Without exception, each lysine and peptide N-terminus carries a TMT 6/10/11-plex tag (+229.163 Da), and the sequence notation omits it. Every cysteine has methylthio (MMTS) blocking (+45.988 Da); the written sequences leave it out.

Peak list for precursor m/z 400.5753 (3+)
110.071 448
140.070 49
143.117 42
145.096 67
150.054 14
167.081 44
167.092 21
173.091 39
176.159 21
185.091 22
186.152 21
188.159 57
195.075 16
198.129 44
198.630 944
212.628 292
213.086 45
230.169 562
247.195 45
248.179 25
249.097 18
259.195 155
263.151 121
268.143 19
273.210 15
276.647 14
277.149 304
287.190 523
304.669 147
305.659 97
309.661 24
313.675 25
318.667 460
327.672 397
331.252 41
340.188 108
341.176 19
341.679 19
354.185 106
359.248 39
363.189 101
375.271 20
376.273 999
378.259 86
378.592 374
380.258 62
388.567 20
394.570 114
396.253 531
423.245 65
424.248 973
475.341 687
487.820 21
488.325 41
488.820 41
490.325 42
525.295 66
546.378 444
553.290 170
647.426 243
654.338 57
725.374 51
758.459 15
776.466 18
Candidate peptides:
1. GHETAVK, probability 99%
Theoretical neutral mass: 1198.7076 Da | Error: -2.9 ppm | Share of listed intensity explained: 74% | Bonds covered: 6 of 6 | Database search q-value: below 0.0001 | Organism: Rattus norvegicus
Explained peaks:
* 376.273 = y1
* 424.248 = b2
* 475.341 = y2
* 230.169 = intact tag
* 396.253 = a2
* 287.190 = b1
* 318.667 = b4-H2O++
* 110.071 = Imm-H
* 546.378 = y3
* 327.672 = b4++
* 277.149 = b3++
* 212.628 = b2++
* 647.426 = y4
* 553.290 = b3
* 259.195 = a1
* 394.570 = prec-H2O+++
* 354.185 = b5-H2O++
* 363.189 = b5++
* 145.096 = int(TA-CO)
* 525.295 = a3
* 654.338 = b4
* 725.374 = b5
* 173.091 = int(TA)
* 359.248 = y1-NH3
* 268.143 = b3-H2O++
* 776.466 = y5
* 758.459 = y5-H2O

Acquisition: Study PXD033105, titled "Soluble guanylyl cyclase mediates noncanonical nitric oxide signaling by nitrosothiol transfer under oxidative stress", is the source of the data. The study covers Mus musculus and Rattus norvegicus. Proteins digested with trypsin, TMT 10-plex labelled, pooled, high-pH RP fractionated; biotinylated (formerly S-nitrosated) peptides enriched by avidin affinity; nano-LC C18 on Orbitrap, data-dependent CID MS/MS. The digest was prepared with trypsin. Acquisition instrument: Q Exactive HF.